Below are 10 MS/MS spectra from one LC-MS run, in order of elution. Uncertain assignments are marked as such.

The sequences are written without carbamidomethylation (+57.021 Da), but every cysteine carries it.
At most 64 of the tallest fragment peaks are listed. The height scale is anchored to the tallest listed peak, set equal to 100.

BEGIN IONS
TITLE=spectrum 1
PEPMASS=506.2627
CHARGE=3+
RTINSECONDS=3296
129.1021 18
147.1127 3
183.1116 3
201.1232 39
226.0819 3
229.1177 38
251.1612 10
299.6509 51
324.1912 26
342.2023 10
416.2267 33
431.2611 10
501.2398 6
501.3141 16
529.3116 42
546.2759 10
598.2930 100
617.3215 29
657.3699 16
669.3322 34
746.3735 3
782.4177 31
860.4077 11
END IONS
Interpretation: TRASIQNEADNGLK
Reliability: 0.99
Ion assignments:
ion	m/z
y1-H2O	129.1021
y1	147.1127
b4	416.2267
y4	431.2611
a5	501.3141
b5	529.3116
y6	617.3215
b6	657.3699
y7	746.3735
y8	860.4077

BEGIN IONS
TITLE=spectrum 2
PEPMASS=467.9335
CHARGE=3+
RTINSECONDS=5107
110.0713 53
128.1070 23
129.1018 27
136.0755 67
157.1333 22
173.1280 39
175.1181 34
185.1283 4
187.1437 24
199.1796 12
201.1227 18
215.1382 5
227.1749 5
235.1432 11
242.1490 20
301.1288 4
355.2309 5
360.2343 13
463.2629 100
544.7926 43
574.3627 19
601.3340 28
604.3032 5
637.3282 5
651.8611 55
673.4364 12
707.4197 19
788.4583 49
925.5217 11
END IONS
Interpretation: VTLYHDVTIGKR
Reliability: 0.99
Ion assignments:
ion	m/z
imm H	110.0713
imm Y	136.0755
a2	173.1280
y1	175.1181
internal TL-CO	187.1437
b2	201.1227
internal TL	215.1382
internal YH	301.1288
y3	360.2343
y8(2+)	463.2629
y9(2+)	544.7926
y5	574.3627
y10(2+)	601.3340
y11(2+)	651.8611
y6	673.4364
y7	788.4583
y8	925.5217

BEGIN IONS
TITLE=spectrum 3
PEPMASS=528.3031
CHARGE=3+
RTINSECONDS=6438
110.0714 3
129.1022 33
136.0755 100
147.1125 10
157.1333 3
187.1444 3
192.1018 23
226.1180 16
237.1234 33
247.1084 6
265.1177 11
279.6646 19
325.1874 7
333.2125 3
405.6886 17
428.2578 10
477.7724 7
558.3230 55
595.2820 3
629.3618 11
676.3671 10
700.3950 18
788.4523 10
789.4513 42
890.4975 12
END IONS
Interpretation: LKLHDLYAAPQVSK
Reliability: 0.90
Ion assignments:
ion	m/z
imm H	110.0714
y1-H2O	129.1022
imm Y	136.0755
y1	147.1125
internal PQ	226.1180
y5(2+)	279.6646
internal PQV	325.1874
y3	333.2125
b8(2+)	477.7724
y5	558.3230
y6	629.3618
y7	700.3950

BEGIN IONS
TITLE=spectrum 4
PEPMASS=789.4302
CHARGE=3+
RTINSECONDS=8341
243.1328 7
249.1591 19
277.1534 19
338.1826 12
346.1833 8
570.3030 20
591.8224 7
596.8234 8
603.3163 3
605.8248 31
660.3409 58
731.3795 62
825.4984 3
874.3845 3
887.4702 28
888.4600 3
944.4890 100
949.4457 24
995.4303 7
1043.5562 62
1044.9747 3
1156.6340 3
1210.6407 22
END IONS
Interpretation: IEGTKTPIGGGAGAIVGGVAGSAVGGGR
Reliability: 0.90
Ion assignments:
ion	m/z
b2	243.1328
y4	346.1833
b13(2+)	570.3030
b14-H2O(2+)	596.8234
y7	603.3163
b14(2+)	605.8248
y8	660.3409
y9	731.3795
y11	887.4702
y12	944.4890
y13	1043.5562
y14	1156.6340
b14	1210.6407

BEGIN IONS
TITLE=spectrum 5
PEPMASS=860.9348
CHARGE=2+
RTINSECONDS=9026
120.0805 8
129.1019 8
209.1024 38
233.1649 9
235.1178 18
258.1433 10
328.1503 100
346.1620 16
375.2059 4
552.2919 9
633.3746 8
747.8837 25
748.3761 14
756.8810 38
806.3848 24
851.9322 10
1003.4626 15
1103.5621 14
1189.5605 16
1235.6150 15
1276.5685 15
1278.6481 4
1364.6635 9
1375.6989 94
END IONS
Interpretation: HAHPTQGMLDMLTIR
Reliability: 0.90
Ion assignments:
ion	m/z
b2	209.1024
internal HP	235.1178
b3-H2O	328.1503
b3	346.1620
y5	633.3746
y13-H2O(2+)	747.8837
y13-NH3(2+)	748.3761
y13(2+)	756.8810
prec-H2O(2+)	851.9322
y11	1278.6481
y12	1375.6989

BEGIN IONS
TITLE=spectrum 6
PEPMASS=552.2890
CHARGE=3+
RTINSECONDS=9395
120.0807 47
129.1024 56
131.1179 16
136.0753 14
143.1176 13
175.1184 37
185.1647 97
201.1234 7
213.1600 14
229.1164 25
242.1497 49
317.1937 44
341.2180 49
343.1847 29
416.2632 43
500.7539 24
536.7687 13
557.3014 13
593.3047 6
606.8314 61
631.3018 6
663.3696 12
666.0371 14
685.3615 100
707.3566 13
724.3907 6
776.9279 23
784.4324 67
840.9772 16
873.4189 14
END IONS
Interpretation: LQVELAQLEHMSTR
Reliability: 0.99
Ion assignments:
ion	m/z
y1	175.1184
b2	242.1497
b3	341.2180
y9(2+)	536.7687
y10(2+)	593.3047
y5	631.3018
y12(2+)	707.3566
y7	873.4189

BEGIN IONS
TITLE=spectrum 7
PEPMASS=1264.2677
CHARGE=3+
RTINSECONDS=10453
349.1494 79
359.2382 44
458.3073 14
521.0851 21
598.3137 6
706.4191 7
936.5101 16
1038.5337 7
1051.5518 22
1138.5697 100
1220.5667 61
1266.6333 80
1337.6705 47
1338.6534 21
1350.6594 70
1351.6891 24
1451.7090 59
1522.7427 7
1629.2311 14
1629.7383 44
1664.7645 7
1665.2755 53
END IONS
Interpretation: GQYIAGYSEGKPVPGYLEEDNANAQSDTETFVALR picked at isotope +1
Reliability: 0.90
Ion assignments:
ion	m/z
b3	349.1494
y3	359.2382
y4	458.3073
y6	706.4191
y8	936.5101
y9	1051.5518
y10	1138.5697
y22(2+)	1220.5667
y11	1266.6333
y12	1337.6705
b13	1350.6594
y13	1451.7090
y14	1522.7427
y31(2+)	1664.7645
y31(2+) M+1	1665.2755

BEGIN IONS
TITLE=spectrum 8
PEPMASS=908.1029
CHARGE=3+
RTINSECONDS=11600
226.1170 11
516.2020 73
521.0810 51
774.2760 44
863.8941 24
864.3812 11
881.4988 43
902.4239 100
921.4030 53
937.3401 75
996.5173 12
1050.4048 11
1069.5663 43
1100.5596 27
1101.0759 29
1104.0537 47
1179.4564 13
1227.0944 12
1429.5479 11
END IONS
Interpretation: RDEDGYYWITGRVDDVLNVSGHR
Reliability: 0.60
Ion assignments:
ion	m/z
b4	516.2020
b14(2+)	863.8941
y8	881.4988
prec-NH3(3+)	902.4239
b15(2+)	921.4030
y9	996.5173
y19(2+)	1104.0537

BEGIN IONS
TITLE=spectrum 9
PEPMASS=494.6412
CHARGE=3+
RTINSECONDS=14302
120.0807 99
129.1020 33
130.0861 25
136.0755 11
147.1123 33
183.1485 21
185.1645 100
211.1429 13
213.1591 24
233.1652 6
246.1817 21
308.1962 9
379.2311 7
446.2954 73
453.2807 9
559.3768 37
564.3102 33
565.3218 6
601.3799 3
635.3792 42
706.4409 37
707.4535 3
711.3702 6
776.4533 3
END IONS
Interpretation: VLPPLAGQFISLVK
Reliability: 0.90
Ion assignments:
ion	m/z
imm F	120.0807
y1-H2O	129.1020
y1-NH3	130.0861
y1	147.1123
internal LP-CO	183.1485
a2	185.1645
internal LP	211.1429
b2	213.1591
y2	246.1817
internal LPP	308.1962
internal PPLA	379.2311
y4	446.2954
y5	559.3768
internal PPLAGQ	564.3102
y12(2+)	635.3792
y6	706.4409
b8	776.4533

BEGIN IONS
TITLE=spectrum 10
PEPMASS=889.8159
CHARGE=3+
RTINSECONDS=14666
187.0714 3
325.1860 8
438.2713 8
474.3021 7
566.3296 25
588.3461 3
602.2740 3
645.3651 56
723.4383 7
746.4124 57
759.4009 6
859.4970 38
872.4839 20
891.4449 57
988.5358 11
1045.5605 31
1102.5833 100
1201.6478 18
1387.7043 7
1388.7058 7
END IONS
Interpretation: AGIPAGVLSVVTGSAGEVGGELTGNSLVR
Reliability: 0.90
Ion assignments:
ion	m/z
internal GE	187.0714
internal PAGV	325.1860
internal PAGVL	438.2713
y4	474.3021
b7	566.3296
y5	588.3461
y6	645.3651
y7	746.4124
y8	859.4970
y9	988.5358
y10	1045.5605
y11	1102.5833
y12	1201.6478
y14	1387.7043
y14 M+1	1388.7058

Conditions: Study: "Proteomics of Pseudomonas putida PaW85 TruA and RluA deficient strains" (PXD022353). Organism(s): Pseudomonas putida KT2440. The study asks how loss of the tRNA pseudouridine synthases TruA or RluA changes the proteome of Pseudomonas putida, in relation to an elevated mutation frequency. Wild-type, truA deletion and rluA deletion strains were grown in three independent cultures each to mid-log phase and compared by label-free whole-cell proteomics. Experimental condition: strain: PaW85 (KT2440 isogenic); material: whole cells; genotype: truA deletion; medium: M9 glucose + casamino acids; time: mid-log phase. Cleaved with trypsin. Acquisition was done on LTQ Orbitrap XL.